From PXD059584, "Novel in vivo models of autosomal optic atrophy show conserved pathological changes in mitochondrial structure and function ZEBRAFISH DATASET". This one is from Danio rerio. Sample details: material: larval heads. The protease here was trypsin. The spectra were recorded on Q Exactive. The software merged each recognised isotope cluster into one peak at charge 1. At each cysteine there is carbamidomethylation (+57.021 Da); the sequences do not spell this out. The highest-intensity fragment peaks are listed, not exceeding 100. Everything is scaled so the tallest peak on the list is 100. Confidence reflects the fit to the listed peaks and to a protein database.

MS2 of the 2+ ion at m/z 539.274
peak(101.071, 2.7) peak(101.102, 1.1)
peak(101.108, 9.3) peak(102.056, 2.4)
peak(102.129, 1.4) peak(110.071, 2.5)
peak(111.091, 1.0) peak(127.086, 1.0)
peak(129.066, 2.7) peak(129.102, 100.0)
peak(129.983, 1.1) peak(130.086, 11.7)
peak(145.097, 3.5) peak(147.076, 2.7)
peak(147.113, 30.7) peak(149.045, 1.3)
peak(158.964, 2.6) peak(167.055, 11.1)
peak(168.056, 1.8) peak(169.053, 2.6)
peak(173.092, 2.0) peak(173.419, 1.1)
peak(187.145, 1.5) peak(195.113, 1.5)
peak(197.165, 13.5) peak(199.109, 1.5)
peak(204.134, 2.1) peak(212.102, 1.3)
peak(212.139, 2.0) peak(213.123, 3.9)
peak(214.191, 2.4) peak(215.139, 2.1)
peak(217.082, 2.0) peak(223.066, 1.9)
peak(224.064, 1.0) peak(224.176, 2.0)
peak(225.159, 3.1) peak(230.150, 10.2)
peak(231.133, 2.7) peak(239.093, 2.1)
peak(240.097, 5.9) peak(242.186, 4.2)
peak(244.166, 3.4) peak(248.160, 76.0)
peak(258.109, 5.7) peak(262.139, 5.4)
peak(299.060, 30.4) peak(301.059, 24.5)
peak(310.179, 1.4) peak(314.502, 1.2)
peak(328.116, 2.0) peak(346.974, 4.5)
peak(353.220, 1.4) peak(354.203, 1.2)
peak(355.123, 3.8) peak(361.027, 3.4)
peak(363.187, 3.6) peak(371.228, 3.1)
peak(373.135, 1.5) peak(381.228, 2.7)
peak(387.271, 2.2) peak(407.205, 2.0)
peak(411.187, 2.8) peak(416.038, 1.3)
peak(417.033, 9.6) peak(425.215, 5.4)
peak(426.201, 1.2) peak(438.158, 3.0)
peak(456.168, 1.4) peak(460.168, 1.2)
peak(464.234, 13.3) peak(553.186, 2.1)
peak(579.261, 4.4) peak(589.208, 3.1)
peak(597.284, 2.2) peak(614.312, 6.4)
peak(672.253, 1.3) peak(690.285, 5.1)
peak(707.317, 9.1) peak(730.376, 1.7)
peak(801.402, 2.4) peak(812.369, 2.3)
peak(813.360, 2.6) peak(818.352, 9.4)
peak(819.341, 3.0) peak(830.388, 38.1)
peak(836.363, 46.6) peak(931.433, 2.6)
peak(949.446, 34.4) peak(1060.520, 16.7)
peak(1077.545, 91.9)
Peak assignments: y1 at 147.113; y2 at 248.160; y3 at 363.187; y4 at 464.234; y5 at 579.261; y6 at 707.317; y7 at 836.363; y8 at 949.446; b2 at 242.186; b3 at 371.228; b5 at 614.312; b7 at 830.388; b8 at 931.433; y1-H2O at 129.102; y1-NH3 at 130.086; y2-H2O at 230.150; y2-NH3 at 231.133; y7-H2O at 818.352; y7-NH3 at 819.341; b2-H2O at 224.176; b2-NH3 at 225.159; b3-H2O at 353.220; b3-NH3 at 354.203; b5-NH3 at 597.284; b7-H2O at 812.369; b7-NH3 at 813.360; a1 at 101.108; a2 at 214.191; parent at 1077.545; internal DT at 217.082; internal EQ-H2O at 240.097; internal EQ at 258.109; internal EQD-H2O at 355.123; internal EQD at 373.135; internal QDTD at 460.168; Imm-Q at 101.071; Imm-E at 102.056
Peptide: KIEQDTDTK, 99%
Modified residues: none
Monoisotopic mass: 1076.5350 Da
Bonds covered: 8 of 8
Protein match: Insulin-like growth factor 2 mRNA-binding protein 3 (igf2bp3, Q9PW80)
Location: 300-308
Organism: Danio rerio
Stretches of unproven order: none